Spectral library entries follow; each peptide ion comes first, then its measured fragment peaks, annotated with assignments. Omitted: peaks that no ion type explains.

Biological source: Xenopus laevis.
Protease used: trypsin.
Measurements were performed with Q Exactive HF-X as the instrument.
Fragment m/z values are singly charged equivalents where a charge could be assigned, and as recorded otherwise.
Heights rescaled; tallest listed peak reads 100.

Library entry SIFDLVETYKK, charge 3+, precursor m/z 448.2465
120.081/61 <Imm-F>
129.102/37 <y1-H2O>
147.113/4 <y1>
173.128/100 <a2>
201.123/14 <b2>
394.156/6 <int ETY>
539.315/6 <y4>
650.348/8 <y5-H2O>
668.358/11 <y5>
767.427/19 <y6>
880.517/10 <y7>
995.536/4 <y8>
Conf.: secure, 99%

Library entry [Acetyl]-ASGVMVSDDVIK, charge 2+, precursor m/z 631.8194
104.053/4 <Imm-M>
114.055/8 <b1>
129.102/45 <y1-H2O>
130.086/11 <y1-NH3>
147.112/22 <y1>
183.076/19 <b2-H2O>
240.098/100 <b3-H2O>
244.129/13 <int SGV>
258.108/81 <b3>
260.197/13 <y2>
318.092/7 <int SDD>
329.181/13 <a4>
357.176/46 <b4>
417.161/26 <int VSDD>
474.293/7 <y4>
488.213/10 <b5>
676.350/32 <y6>
775.420/44 <y7>
906.458/89 <y8>
Conf.: secure, 99%

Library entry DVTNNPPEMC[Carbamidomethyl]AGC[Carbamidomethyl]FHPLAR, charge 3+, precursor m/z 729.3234
110.071/2 <Imm-H>
120.081/2 <Imm-F>
133.042/2 <Imm-C(cam)>
175.118/3 <y1>
187.107/11 <a2>
195.112/1 <int PP>
198.087/1 <int TN-H2O>
199.107/2 <int PE-CO>
215.102/6 <b2>
216.097/5 <int TN>
227.102/3 <int PE>
246.155/1 <y2>
298.138/2 <b3-H2O>
316.150/2 <b3>
324.154/2 <int PPE>
330.140/2 <int TNN>
456.291/16 <y4>
527.207/3 <b5-NH3>
544.233/2 <b5>
593.349/4 <y5>
740.416/2 <y6>
957.468/6 <y8>
1028.502/6 <y9>
1188.544/6 <y10>
1319.576/8 <y11>
1430.605/3 <y12-H2O>
1448.614/4 <y12>
1545.669/34 <y13>
1625.696/3 <y14-NH3>
1642.721/100 <y14>
Conf.: secure, 99%

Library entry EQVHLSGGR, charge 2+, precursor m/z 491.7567
102.055/7 <a1>
110.072/40 <Imm-H>
112.087/2 <Imm-R-NH3>
158.092/3 <y1-NH3>
175.119/12 <y1>
209.140/5 <int VH-CO>
214.129/2 <y2-H2O>
223.155/3 <int HL-CO>
228.134/14 <int QV>
237.134/5 <int VH>
240.098/17 <b2-H2O>
241.082/3 <b2-NH3>
251.150/7 <int HL>
258.108/25 <b2>
289.162/5 <y3>
305.160/2 <y6-NH3^2>
315.166/3 <int LSGG>
358.180/2 <y4-H2O>
363.205/10 <y7^2>
376.193/44 <y4>
418.229/2 <y8-H2O^2>
472.251/2 <y5-NH3>
476.224/12 <b4-H2O>
489.278/54 <y5>
494.233/4 <b4>
609.308/2 <y6-NH3>
626.337/100 <y6>
725.404/26 <y7>
982.508/12 <precursor>
Conf.: secure, 99%

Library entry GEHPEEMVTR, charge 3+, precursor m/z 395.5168
102.055/26 <Imm-E>
104.053/41 <Imm-M>
110.071/45 <Imm-H>
112.087/4 <Imm-R-NH3>
158.092/16 <y1-NH3>
173.128/21 <int VT-CO>
175.119/79 <y1>
183.112/8 <int VT-H2O>
187.072/4 <b2>
201.123/9 <int VT>
227.102/7 <int PE>
235.119/5 <int HP>
259.140/10 <y2-NH3>
267.109/5 <int EH>
276.167/82 <y2>
306.119/14 <b3-H2O>
324.129/44 <b3>
356.144/11 <int PEE>
357.223/5 <y3-H2O>
364.160/4 <int EHP>
375.234/100 <y3>
506.274/38 <y4>
522.230/4 <a5>
550.225/17 <b5>
651.274/12 <a6>
679.266/45 <b6>
792.296/5 <b7-H2O>
861.411/5 <y7>
Conf.: secure, 99%

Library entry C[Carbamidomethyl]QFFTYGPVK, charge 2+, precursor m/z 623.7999
101.071/9 <Imm-Q>
120.081/42 <Imm-F>
129.102/37 <y1-H2O>
130.087/14 <y1-NH3>
133.043/61 <a1>
136.076/50 <Imm-Y>
147.113/31 <y1>
155.081/9 <int GP>
169.133/7 <int PV-CO>
197.128/8 <int PV>
271.085/9 <b2-H2O>
272.070/22 <b2-NH3>
289.097/65 <b2>
343.234/40 <y3>
396.191/5 <int FFT>
400.255/62 <y4>
436.165/18 <b3>
563.318/34 <y5>
664.367/56 <y6>
811.435/67 <y7>
958.503/100 <y8>
1068.552/8 <y9-H2O>
1069.535/19 <y9-NH3>
Conf.: secure, 99%